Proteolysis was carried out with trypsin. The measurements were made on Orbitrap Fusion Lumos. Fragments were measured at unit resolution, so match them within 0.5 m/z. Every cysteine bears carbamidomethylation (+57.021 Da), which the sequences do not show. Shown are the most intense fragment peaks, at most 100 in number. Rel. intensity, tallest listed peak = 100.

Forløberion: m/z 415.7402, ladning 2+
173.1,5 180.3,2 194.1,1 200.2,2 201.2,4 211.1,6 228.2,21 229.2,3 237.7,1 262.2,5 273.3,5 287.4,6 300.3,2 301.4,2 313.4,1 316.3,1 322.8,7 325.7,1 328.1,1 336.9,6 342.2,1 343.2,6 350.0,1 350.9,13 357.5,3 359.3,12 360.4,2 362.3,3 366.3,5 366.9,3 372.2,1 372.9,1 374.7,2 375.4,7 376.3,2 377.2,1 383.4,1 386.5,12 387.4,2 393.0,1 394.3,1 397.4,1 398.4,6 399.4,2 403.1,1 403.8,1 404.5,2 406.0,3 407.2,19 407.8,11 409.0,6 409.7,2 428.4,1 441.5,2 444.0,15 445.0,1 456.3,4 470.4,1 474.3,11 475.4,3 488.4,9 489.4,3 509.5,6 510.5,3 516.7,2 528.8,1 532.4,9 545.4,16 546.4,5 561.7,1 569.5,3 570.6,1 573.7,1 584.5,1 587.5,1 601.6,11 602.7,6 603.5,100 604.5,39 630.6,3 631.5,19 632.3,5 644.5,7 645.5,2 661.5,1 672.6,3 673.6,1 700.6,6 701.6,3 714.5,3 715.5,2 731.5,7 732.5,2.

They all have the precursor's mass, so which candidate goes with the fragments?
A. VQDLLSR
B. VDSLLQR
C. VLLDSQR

A fits best. Totals of matched b and y ions: 10 for A, 3 for B and 5 for C.

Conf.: high, 95%
Peak labels: 211.1 (b2-NH3); 228.2 (b2); 262.2 (y2); 343.2 (b3); 375.4 (y3); 376.3 (y3 isotope); 456.3 (b4); 488.4 (y4); 489.4 (y4 isotope); 569.5 (b5); 570.6 (b5 isotope); 603.5 (y5); 604.5 (y5 isotope); 731.5 (y6); 732.5 (y6 isotope)